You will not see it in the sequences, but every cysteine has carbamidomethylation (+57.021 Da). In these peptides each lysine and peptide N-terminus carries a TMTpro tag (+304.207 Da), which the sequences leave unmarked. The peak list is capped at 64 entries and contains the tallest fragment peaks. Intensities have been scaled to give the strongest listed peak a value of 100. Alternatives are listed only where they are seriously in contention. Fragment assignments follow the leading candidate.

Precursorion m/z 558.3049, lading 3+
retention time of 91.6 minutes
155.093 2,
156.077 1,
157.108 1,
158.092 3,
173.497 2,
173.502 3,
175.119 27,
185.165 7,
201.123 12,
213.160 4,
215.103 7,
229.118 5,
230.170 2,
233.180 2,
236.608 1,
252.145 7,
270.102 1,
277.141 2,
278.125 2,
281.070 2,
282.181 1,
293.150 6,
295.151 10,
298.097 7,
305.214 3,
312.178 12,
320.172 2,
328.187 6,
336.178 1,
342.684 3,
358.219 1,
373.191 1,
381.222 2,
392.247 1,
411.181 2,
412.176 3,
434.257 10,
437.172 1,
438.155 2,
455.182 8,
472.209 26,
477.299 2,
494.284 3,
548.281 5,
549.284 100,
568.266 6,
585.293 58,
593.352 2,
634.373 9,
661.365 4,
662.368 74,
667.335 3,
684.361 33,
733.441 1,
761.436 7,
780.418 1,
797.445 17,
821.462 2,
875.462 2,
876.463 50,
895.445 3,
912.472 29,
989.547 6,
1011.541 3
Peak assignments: 157.11 (y1-H2O+) | 158.09 (y1-NH3+) | 175.12 (y1+) | 185.17 (int LV-CO) | 201.12 (int DL-CO) | 213.16 (int LV) | 215.10 (int VD) | 229.12 (int DL) | 236.61 (y3++) | 270.10 (int CH-CO) | 293.15 (y4++) | 295.15 (y2-NH3+) | 298.10 (int CH) | 305.21 (tag ion) | 312.18 (y2+) | 328.19 (int DLV) | 342.68 (y5++) | 373.19 (int VLC) | 411.18 (int LCH) | 434.26 (b1+) | 455.18 (y3-NH3+) | 472.21 (y3+) | 549.28 (b2+) | 568.27 (y4-NH3+) | 585.29 (y4+) | 634.37 (a3+) | 662.37 (b3+) | 667.34 (y5-NH3+) | 684.36 (y5+) | 733.44 (a4+) | 761.44 (b4+) | 780.42 (y6-NH3+) | 797.45 (y6+) | 876.46 (b5+) | 895.45 (y7-NH3+) | 912.47 (y7+) | 989.55 (b6+) | 1011.54 (y8+)
Candidate: EDLVDLVLCHR
Certainty: high
Could also be: none
PTMs: only the fixed ones | Precursor mass error: -0.6 ppm | Share of listed intensity explained: 91% | Backbone bonds with an ion: 10 of 10 | Protein match: E3 ubiquitin-protein ligase RNF34 (Rnf34, Q6AYH3) | Residues: 141-151 | Species: Rattus norvegicus | Neutral mass: 1671.893 Da | Residues the ladder does not order: none

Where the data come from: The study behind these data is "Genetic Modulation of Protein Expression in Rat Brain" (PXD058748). The biological source of the sample is Rattus norvegicus. Proteins were cut into peptides with trypsin. Fragmentation was carried out by HCD, with Orbitrap Fusion as the instrument.